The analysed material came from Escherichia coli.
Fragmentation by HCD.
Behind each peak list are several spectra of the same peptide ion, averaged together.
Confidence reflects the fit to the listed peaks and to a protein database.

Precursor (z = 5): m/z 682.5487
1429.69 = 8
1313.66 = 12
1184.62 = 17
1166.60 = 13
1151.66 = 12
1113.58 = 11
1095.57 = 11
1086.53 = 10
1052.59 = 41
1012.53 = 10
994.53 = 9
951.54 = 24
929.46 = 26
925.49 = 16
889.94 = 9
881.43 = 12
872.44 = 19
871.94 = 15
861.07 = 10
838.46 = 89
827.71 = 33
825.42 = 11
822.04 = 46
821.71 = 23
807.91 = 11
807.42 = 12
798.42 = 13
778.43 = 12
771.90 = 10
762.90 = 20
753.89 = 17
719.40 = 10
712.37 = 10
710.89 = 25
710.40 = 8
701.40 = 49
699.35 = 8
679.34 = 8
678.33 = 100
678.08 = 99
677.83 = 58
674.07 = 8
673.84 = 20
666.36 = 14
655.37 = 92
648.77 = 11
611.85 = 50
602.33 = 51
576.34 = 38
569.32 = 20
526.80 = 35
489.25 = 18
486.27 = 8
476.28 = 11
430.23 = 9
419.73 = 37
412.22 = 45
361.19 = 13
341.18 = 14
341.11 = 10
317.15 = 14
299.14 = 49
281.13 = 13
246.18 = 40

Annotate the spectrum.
{"299.14": "b3-H2O", "317.15": "b3", "361.19": "y3", "412.22": "b4-H2O", "419.73": "y7^2+", "430.23": "b4", "476.28": "y8^2+", "489.25": "y4", "526.80": "y9^2+", "576.34": "y10^2+", "602.33": "y5", "611.85": "y11^2+", "655.37": "y12^2+", "701.40": "y6", "710.40": "y13-H2O^2+", "710.89": "y13-NH3^2+", "712.37": "b13-H2O^2+", "719.40": "y13^2+", "762.90": "b14-H2O^2+", "771.90": "b14^2+", "798.42": "b15-H2O^2+", "807.42": "b15^2+", "807.91": "b15^2+ isotope", "825.42": "y15-NH3^2+", "838.46": "y7", "871.94": "b16^2+", "872.44": "b16^2+ isotope", "889.94": "y16-NH3^2+", "929.46": "b17^2+", "951.54": "y8", "1052.59": "y9", "1151.66": "y10"}

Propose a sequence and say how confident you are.
NTTIPTKHSQVFSTAEDNQSAVTIHVLQGER [almost certain]

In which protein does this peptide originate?
Chaperone protein DnaK (dnaK, P0A6Y8), residues 415 to 445.